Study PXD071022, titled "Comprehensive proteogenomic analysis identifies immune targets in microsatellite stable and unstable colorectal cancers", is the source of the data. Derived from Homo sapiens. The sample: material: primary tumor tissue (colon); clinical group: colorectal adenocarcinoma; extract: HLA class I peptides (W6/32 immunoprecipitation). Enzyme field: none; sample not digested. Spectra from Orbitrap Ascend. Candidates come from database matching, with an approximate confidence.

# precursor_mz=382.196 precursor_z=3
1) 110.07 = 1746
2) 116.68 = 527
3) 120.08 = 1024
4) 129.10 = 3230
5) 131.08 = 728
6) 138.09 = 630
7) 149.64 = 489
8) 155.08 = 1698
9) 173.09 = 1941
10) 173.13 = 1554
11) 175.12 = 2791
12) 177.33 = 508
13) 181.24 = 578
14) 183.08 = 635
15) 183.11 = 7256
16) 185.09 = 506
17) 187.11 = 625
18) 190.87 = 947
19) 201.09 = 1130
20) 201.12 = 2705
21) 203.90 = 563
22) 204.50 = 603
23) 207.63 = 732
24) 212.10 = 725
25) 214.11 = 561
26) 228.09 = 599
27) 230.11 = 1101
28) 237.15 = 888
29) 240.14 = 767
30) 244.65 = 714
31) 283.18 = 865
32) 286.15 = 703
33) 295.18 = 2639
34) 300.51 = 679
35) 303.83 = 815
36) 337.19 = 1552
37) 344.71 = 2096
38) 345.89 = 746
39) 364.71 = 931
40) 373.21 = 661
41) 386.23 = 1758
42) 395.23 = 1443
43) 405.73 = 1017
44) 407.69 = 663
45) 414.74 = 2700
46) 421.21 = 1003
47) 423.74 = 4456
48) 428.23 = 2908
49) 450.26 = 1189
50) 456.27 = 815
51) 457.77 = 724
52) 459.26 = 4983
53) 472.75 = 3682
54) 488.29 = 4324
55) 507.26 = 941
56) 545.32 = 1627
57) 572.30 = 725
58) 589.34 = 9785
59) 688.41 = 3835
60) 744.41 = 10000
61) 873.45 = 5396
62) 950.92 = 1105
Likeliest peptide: EAAEAAEARAR
Est. probability: 95%
Close rivals: AEAEARAEARA, 5%
More than one sequence is compatible with the scan.
Modified residues: none
Elemental formula: C45H77N17O18
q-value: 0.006
Source protein: Calcipressin-1 (RCAN1, P53805)
Species: Homo sapiens
Order not shown by the fragments: E1-A2, A6-E7, A8-A10
Fragment ions for the leading candidate: {"y7": 744.41, "y8": 873.45, "y9^2": 472.75, "y8-H2O^2": 428.23, "y1": 175.12, "a2": 173.09, "y6^2": 337.19, "b2": 201.09, "y4^2": 237.15, "y4-NH3": 456.27, "b2-H2O": 183.08}